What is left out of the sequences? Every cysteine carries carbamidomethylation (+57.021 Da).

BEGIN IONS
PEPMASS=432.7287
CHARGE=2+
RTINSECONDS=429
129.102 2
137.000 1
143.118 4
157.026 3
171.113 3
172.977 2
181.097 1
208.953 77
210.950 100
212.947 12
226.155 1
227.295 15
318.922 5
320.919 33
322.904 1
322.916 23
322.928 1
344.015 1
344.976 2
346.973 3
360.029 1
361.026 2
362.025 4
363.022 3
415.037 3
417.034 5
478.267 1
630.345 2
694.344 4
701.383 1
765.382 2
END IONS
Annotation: 478.267 [y4], 694.344 [y6], 765.382 [y7], 171.113 [b2], 129.102 [y1-H2O], 630.345 [y6-CH4SO], 701.383 [y7-CH4SO], 143.118 [a2]
Top hit: VASEALM(+15.99)K
Probability: 90%
Competing matches: nothing close
Modified residues: oxidation on M7
Calculated mass: 863.4423 Da
Error: +0.7 ppm
Share of listed intensity explained: 6%
Bonds covered: 3 of 7
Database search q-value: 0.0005
Organism: Homo sapiens
Measured neutral mass: 863.443 Da

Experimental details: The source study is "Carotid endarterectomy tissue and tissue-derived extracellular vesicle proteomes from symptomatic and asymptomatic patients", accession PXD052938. Derived from Homo sapiens. The digestion used trypsin. Acquisition details: instrument Orbitrap Exploris 480, fragmentation HCD.